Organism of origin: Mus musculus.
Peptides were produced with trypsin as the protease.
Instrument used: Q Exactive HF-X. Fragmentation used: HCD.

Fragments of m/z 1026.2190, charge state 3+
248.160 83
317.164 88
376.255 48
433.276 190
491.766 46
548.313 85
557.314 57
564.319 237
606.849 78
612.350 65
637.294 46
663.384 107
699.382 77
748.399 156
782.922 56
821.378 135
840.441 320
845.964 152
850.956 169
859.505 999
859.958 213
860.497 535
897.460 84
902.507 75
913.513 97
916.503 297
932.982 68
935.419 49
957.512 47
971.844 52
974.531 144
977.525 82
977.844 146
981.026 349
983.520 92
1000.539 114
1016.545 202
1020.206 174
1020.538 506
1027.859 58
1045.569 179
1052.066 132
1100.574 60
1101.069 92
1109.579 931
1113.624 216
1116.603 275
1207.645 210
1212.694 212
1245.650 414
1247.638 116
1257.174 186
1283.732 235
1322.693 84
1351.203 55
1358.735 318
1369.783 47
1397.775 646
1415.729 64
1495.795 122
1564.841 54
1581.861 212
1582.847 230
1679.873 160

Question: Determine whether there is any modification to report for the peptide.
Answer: No, there is none to report.

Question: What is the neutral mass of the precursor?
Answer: 3075.635 Da, where the mass equals 3 times (m/z − 1.00728).

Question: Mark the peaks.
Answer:
248.160,y2 +TK
376.255,y3 +K
433.276,y4 +G
564.319,y5 +M
663.384,y6 +V
859.505,y8 +PV
974.531,y9 +D
1045.569,y10 +A
1116.603,y11 +A
1245.650,y12 +E
1358.735,y13 +L
1495.795,y14 +H
748.399,y14++
1679.873,y16 +PS
840.441,y16++
897.460,y17++ +N
932.982,y18++ +A
699.382,b6
913.513,b8 +TL
1000.539,b9 +S
1113.624,b10 +L
557.314,b10++
1212.694,b11 +V
606.849,b11++
1283.732,b12 +A
1397.775,b13 +N
1581.861,b15 +PS
859.958,b16++ +H
916.503,b17++ +L
981.026,b18++ +E
1016.545,b19++ +A
1052.066,b20++ +A
1109.579,b21++ +D
1207.645,b23++ +PV
1257.174,b24++ +V
1322.693,b25++ +M
1351.203,b26++ +G
957.512,y9-NH3
983.520,b9-NH3
491.766,b9-H2O++
548.313,b10-H2O++
1564.841,b15-NH3
782.922,b15-NH3++
850.956,b16-H2O++
1100.574,b21-H2O++
1101.069,b21-NH3++
1369.783,a13
1020.206,precursor-H2O+++
1020.538,precursor-NH3+++
317.164,int MGK
612.350,int PVVMGK

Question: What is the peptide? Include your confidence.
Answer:
1. VTDRNITLSLVANPSHLEAADPVVMGKTK 0.99

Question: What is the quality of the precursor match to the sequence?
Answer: Referenced to the computed m/z of 1026.2202, the error is -1.1 ppm.